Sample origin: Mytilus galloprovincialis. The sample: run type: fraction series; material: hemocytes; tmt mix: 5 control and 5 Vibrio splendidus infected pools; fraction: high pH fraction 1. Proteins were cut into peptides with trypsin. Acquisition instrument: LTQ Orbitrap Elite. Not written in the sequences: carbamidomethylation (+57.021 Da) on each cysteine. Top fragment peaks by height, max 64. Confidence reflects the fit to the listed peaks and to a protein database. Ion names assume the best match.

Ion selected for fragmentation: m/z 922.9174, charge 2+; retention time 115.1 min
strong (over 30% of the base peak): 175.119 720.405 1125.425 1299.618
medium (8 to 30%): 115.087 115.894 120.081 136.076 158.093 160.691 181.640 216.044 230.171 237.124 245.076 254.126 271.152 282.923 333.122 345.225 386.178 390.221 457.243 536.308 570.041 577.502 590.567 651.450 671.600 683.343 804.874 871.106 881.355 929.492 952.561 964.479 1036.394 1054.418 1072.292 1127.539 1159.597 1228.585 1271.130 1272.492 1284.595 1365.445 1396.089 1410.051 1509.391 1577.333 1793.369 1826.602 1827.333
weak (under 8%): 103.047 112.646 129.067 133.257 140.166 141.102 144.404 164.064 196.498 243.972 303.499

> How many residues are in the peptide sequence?
Number of residues: 15.

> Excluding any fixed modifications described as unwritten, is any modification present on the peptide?
No reportable modification.

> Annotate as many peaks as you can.
175.119 is y1; 345.225 is y3; 720.405 is y6; 964.479 is y8; 1127.539 is y9; 1228.585 is y10; 1299.618 is y11; 271.152 is b2; 386.178 is b3; 881.355 is b7; 1125.425 is b9; 1272.492 is b10; 158.093 is y1-NH3; 457.243 is y4-NH3; 254.126 is b2-NH3; 245.076 is int ED; 333.122 is int CAT; 120.081 is immonium F; 136.076 is immonium Y

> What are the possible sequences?
NRDCATYEDFVEGLR
Confidence in the match: confident, 99%